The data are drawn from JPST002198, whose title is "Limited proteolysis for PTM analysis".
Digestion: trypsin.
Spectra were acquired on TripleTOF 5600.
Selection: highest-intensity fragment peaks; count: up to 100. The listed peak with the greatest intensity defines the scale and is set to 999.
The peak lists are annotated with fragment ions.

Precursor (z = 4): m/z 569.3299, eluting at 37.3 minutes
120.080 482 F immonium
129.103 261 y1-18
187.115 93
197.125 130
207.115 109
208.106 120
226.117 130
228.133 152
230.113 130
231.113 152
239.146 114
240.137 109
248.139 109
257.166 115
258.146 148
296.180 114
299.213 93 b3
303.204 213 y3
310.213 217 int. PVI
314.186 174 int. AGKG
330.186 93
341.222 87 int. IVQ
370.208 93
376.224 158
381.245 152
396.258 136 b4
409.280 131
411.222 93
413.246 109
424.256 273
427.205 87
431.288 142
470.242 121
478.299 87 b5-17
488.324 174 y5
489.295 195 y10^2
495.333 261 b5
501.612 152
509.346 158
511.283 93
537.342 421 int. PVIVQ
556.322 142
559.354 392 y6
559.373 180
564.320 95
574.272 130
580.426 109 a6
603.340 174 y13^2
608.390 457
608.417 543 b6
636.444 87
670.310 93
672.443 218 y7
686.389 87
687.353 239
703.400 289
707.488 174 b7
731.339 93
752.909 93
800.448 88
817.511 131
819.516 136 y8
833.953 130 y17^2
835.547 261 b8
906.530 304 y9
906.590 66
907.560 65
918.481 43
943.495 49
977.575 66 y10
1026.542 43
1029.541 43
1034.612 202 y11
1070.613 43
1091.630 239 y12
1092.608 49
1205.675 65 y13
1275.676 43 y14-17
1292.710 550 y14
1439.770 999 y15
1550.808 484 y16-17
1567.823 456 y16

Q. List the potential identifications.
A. VKAPVIVQFSNGGASFIAGKGVK, probability 99%

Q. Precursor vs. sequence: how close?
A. The m/z calculates to 569.3297, so the error is +0.4 ppm.

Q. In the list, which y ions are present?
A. y3, y5, y6, y7, y8, y9, y10, y11, y12, y13, y14, y15, y16 and y17.

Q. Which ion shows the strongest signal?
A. You are looking at y15 at m/z 1439.770, which corresponds to the last 15 residues (FSNGGASFIAGKGVK), charge 1+.

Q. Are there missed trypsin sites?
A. Missed after K2 and K20; count 2.